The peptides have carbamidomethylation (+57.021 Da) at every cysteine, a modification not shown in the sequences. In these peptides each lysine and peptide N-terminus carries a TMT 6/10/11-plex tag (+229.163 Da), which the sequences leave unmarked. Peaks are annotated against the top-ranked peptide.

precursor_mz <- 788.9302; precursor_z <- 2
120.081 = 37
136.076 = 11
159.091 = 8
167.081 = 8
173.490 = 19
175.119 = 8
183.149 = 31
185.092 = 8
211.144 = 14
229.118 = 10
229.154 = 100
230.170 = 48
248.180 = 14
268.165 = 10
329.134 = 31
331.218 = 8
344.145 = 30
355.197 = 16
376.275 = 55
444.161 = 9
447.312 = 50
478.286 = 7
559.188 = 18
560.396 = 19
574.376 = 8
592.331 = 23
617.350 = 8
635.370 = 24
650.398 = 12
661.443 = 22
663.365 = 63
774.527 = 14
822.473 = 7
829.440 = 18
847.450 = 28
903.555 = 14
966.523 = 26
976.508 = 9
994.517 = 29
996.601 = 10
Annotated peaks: 120.081 = imm(F) | 211.144 = y2-H2O | 229.154 = y2 | 230.170 = cleaved tag | 268.165 = internal PLG | 331.218 = b1 | 355.197 = y4-H2O | 478.286 = b2 | 592.331 = b4 | 635.370 = a5 | 663.365 = b5 | 829.440 = b7-H2O | 847.450 = b7 | 966.523 = a8 | 976.508 = b8-H2O | 994.517 = b8
Peptide call: TFGGAPSFPLGSPL
Match probability: 0.99
Not ruled out: nothing close
Modified residues: only the fixed ones | Chemical formula: C72[13C]4H114N15[15N]O20 | Theoretical neutral mass: 1575.8500 Da | Explained intensity: 52% | Bond coverage: 7 of 13 | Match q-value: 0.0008 | Measured neutral mass: 1575.846 Da | Termini: one end was not made by the enzyme

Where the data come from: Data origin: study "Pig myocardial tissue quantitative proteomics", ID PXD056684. Taxon: Sus scrofa domesticus. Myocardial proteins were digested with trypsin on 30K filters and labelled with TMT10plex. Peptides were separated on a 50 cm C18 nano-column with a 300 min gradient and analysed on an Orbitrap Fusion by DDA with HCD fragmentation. Conditions of this sample: strain: Large White; material: myocardial tissue. Proteolysis: trypsin. MS instrument: Orbitrap Fusion | fragmentation: HCD.